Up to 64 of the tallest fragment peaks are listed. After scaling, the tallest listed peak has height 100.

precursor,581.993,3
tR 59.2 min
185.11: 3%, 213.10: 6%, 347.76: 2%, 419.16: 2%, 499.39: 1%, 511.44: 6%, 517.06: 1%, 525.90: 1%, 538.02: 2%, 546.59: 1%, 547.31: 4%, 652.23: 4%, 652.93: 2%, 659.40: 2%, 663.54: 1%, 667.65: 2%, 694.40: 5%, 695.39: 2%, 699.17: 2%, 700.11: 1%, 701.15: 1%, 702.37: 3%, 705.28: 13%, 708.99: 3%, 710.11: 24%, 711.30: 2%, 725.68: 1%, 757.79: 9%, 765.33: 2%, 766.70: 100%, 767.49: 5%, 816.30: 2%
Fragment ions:
  652.23 y(12)(2+)
  766.70 y(14)(2+)
  511.44 y(14)(3+)
  213.10 b(2)
  185.11 a(2)
  757.79 y(14)-H2O(2+) or y(14)-NH3(2+)
Rank 1: IVNNLGPVAALWPHSR (confidence 0.85); or something else (confidence 0.15)
Mods: none
Chemical formula: C80H126N24O20
Calculated mass: 1742.9580 Da
Share of listed intensity explained: 59%
Bonds covered: 2 of 15
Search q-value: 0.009
Source protein: Maltase-glucoamylase 2 (Mgam2, A0ABK0LVE5)
Protein positions: 1356-1371
Taxon: Rattus norvegicus
Observed mass: 1742.957 Da
Stretches of unproven order: I1-V2, L5-R16

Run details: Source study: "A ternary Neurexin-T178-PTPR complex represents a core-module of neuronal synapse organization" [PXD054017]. Species in the dataset: Mus musculus and Rattus norvegicus. Recorded for this sample: material: brain membrane fraction; treatment: affinity purification with anti-NRX1-3; method: Orbitrap Elite, CID top10. For digestion, trypsin was used. Low-resolution MS/MS; allow 0.5 m/z on fragment masses.